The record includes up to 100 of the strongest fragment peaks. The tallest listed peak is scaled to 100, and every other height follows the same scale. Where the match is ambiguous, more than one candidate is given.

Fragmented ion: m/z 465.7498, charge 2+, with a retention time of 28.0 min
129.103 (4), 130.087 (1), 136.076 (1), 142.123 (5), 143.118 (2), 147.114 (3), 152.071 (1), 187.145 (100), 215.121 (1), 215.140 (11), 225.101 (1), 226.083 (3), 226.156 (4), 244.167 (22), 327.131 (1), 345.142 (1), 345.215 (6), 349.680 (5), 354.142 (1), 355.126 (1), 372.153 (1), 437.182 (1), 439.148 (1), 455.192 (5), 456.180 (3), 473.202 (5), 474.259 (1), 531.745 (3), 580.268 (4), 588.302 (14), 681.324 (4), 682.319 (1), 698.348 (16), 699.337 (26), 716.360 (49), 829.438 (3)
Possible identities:
- TIQNETPK: 0.99
Modifications: none
Molecular formula: C39H67N11O15
Calculated mass: 929.4818 Da
Backbone bonds with an ion: 7 of 7
Protein: Protein FAM76B (FAM76B, Q5HYJ3)
Organism: Homo sapiens
Order not fixed by the main ion series: none
What each peak is:
* 187.145 = a2
* 716.360 = y6
* 699.337 = y6-NH3
* 244.167 = y2
* 698.348 = y6-H2O
* 588.302 = y5
* 215.140 = b2
* 345.215 = y3
* 349.680 = y6-H2O²⁺
* 473.202 = int QNET
* 129.103 = y1-H2O
* 226.156 = y2-H2O
* 829.438 = y7
* 147.114 = y1
* 354.142 = int QNE-H2O
* 474.259 = y4
* 372.153 = int QNE
* 327.131 = int NET-H2O
* 130.087 = y1-NH3
* 345.142 = int NET

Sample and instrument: Biological source: Homo sapiens. These are HCD spectra.